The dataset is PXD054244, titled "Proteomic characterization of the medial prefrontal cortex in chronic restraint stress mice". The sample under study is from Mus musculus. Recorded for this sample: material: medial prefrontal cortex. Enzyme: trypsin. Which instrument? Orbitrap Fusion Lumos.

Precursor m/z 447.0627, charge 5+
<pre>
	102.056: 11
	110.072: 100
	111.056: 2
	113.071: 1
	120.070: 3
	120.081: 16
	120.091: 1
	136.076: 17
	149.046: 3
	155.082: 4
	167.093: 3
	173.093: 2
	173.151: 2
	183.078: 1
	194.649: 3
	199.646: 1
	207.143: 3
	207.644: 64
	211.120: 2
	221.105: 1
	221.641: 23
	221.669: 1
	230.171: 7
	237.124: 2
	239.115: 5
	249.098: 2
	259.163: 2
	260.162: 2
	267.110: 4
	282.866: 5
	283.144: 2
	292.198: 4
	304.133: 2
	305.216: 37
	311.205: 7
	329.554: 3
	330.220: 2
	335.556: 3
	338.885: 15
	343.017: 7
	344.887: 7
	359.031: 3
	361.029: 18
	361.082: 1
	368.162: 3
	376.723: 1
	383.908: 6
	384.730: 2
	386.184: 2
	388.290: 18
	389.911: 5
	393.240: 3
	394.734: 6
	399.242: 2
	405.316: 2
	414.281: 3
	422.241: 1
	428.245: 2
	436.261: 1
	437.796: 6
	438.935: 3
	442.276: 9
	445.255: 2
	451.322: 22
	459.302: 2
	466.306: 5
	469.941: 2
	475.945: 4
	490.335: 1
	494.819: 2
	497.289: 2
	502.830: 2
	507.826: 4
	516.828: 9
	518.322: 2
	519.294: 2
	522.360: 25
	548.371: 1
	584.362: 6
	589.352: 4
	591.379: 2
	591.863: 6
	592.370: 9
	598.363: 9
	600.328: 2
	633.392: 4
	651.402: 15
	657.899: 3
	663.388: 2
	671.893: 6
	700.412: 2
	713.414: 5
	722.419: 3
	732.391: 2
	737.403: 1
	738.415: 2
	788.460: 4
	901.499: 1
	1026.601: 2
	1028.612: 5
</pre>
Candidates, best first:
1. (tmtpro)-HK(tmtpro)GTYFTHEAK(tmtpro) [very strong, 99%]
PTMs: a TMTpro tag on the N-terminus, a TMTpro tag on K2 and a TMTpro tag on K11 | Error: +4.1 ppm | Bonds covered: 10 of 10 | Taxon: Mus musculus | Order not fixed by the main ion series: none
Peaks accounted for:
mz,ion
102.056,immonium E
110.072,immonium H
120.081,immonium F
136.076,immonium Y
211.120,internal TH-28
221.105,internal TH-18
221.641,b1^2+
239.115,internal TH
249.098,internal HE-18
267.110,internal HE
292.198,b2^3+
305.216,cleaved tag
311.205,b3^3+
344.887,b4^3+
386.184,internal FTH
394.734,y4^2+
399.242,b5^3+
414.281,a1
437.796,b2^2+
442.276,b1
445.255,y5^2+
451.322,y1
466.306,b3^2+
490.335,internal K(tmtpro)G
507.826,b4-18^2+
516.828,b4^2+
522.360,y2
589.352,b5-18^2+
591.379,internal K(tmtpro)GT
598.363,b5^2+
600.328,y7^2+
633.392,y3-18
651.402,y3
663.388,b6-17^2+
671.893,b6^2+
713.414,b7-18^2+
722.419,b7^2+
788.460,y4